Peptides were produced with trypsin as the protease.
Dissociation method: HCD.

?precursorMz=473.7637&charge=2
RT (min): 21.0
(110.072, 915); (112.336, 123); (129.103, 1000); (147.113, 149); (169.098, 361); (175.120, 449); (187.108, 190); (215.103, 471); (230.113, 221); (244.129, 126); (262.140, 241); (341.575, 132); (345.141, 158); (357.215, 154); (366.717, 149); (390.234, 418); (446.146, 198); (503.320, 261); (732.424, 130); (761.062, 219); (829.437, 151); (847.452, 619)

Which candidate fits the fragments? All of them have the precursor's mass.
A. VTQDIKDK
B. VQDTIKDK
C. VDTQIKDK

Final answer: C, VDTQIKDK. Ion matches (b and y): 5 for A, 5 for B and 8 for C.

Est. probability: 99%
Peak labels:
y1	147.113
y2	262.140
y3	390.234
y4	503.320
y6	732.424
y6²⁺	366.717
y7	847.452
b2	215.103
y1-H2O	129.103
y2-H2O	244.129
y7-H2O	829.437
a2	187.108
internal TQ	230.113
internal DTQ	345.141
internal IKD	357.215